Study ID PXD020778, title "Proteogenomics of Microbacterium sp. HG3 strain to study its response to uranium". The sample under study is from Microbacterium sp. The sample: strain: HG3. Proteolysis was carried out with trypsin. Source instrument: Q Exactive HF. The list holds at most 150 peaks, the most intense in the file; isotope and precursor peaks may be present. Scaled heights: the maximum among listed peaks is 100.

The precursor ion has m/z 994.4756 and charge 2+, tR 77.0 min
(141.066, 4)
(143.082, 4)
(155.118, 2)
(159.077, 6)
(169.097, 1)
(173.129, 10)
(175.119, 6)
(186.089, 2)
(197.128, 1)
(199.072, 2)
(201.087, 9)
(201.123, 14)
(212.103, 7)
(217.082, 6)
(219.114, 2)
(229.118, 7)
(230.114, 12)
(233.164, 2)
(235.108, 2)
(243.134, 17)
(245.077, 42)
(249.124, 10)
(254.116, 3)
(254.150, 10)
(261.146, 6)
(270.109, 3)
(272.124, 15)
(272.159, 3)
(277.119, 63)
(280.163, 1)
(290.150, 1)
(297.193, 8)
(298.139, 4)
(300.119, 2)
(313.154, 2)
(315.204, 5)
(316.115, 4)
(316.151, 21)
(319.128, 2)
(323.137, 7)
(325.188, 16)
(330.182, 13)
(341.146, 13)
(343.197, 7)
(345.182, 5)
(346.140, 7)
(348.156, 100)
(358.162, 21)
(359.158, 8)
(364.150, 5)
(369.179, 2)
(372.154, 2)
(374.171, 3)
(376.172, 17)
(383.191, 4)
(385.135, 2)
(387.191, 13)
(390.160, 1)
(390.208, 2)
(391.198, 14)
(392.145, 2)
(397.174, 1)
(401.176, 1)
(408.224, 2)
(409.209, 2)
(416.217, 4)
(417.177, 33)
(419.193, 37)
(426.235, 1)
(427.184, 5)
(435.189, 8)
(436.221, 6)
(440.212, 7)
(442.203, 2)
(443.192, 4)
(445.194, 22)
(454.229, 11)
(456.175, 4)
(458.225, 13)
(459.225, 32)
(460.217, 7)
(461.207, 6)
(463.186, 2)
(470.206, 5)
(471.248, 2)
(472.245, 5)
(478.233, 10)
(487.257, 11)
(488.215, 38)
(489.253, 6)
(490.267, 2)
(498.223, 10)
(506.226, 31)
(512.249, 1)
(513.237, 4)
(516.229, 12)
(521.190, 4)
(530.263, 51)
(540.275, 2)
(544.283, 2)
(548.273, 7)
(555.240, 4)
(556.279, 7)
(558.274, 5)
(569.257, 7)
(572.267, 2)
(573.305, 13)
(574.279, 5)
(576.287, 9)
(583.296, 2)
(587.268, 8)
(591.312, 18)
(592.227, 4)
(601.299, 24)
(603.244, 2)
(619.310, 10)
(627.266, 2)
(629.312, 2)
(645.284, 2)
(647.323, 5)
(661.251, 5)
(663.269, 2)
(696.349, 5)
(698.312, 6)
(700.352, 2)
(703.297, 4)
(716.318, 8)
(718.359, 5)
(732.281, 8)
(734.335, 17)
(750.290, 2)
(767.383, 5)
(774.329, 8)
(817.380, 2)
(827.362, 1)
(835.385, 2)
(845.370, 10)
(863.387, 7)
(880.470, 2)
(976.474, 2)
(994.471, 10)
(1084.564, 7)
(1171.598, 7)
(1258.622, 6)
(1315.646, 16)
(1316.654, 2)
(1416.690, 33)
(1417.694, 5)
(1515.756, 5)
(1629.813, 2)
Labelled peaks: 141.07 b2-H2O | 159.08 b2 | 175.12 y1 | 270.11 b3-H2O | 341.15 b4-H2O | 359.16 b4 | 456.18 b5-NH3 | 555.24 b6-NH3 | 572.27 b6 | 696.35 y5 | 767.38 y6 | 817.38 b9 | 880.47 y7 | 1084.56 y9 | 1171.60 y10 | 1258.62 y11 | 1315.65 y12 | 1316.65 y12 isotope | 1416.69 y13 | 1417.69 y13 isotope | 1515.76 y14 | 1629.81 y15
Match: GTEANVTGSSGFLAMQYVR, probability 90%
Modified residues: none
Molecular formula: C85H134N24O29S
Intensity explained: 11%
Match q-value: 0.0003
Observed mass: 1986.937 Da
Stretches of unproven order: G1-T2, E3-A4, G11-F12, M15-V18